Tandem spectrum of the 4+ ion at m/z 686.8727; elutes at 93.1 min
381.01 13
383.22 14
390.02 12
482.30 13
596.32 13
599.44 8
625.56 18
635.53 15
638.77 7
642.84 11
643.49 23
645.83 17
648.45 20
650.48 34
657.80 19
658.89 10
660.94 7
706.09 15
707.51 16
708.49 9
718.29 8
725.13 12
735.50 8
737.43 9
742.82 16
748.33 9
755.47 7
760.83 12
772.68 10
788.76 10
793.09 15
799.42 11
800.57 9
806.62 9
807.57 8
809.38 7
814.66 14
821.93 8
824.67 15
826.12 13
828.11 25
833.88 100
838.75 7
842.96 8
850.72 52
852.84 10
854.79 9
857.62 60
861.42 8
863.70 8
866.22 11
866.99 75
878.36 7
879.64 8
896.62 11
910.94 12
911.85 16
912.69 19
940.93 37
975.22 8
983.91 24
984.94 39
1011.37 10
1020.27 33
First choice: [+42.0106]-ALRVPKASGPQLFREGYRIMQGVE
Est. probability: 0.99
Formula: C122H198N36O34S
Calculated monoisotopic mass: 2743.4592 Da
Precursor mass error: +0.9 ppm
Share of listed intensity explained: 24%
Bonds covered: 9 of 23
Protein: Probable T-complex protein 1 subunit theta (cct8, P78921)
Organism: Schizosaccharomyces pombe
Measured neutral mass: 2743.462 Da
Stretches of unproven order: A1-R3, P5-K6, G9-P10, F13-G22, V23-E24
Fragment ions: 833.88 = b22 3+, 940.93 = y16 2+, 983.91 = y17 2+, 742.82 = y12 2+, 707.51 = b6, 383.22 = b3, 482.30 = b4, 390.02 = b7 2+, 799.42 = y13 2+, 708.49 = b6 M+1, 863.70 = y14 2+, 975.22 = y17-H2O 2+

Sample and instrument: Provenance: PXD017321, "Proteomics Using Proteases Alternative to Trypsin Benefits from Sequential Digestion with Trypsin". The specimen is from Schizosaccharomyces pombe OY26. Sample conditions: strain: oy26; material: whole cell lysate; extract: in-gel digest with AspN. The protein sample was treated with Asp-N for digestion. MS/MS on LTQ Orbitrap Elite, fragmentation by CID. Fragment tolerance: 0.5 m/z.